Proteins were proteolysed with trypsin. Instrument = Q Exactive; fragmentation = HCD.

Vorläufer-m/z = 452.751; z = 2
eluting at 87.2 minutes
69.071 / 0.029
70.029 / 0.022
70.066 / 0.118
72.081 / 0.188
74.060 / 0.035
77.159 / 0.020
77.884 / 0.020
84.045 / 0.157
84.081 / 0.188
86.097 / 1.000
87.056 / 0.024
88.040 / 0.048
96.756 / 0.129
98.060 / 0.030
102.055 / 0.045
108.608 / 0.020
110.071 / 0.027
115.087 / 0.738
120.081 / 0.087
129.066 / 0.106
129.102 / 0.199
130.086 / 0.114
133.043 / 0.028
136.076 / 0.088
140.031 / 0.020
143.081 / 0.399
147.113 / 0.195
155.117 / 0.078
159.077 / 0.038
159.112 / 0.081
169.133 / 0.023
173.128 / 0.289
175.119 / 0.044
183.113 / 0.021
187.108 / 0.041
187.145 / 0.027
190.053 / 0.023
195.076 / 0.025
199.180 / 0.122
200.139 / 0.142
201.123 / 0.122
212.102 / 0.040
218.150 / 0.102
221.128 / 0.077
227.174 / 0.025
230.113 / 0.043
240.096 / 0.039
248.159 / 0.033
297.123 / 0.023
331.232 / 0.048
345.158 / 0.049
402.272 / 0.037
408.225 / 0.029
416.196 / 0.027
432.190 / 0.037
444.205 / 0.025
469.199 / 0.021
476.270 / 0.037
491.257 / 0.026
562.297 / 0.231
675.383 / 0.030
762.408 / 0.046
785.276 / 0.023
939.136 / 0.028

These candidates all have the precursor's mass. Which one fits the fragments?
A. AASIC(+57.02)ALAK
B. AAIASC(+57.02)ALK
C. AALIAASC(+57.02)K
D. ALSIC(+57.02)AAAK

A, peptide AASIC(+57.02)ALAK. Matched fragment ions of the b and y series: 9 for A, 5 for B, 3 for C and 2 for D.

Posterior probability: 99%
Annotation:
86.097,immonium L/I
115.087,a2
143.081,b2
562.297,y5
129.102,y1-H2O
147.113,y1
84.081,immonium K-NH3
200.139,y2-H2O
201.123,y2-NH3
130.086,y1-NH3
218.150,y2
345.158,int. IC(+57.02)A
331.232,y3
762.408,y7
230.113,b3
212.102,b3-H2O
159.077,int. AS
432.190,int. ASIC(+57.02)
402.272,y4
675.383,y6
408.225,y8-H2O²⁺
133.043,immonium C(cam)
416.196,int. C(+57.02)ALA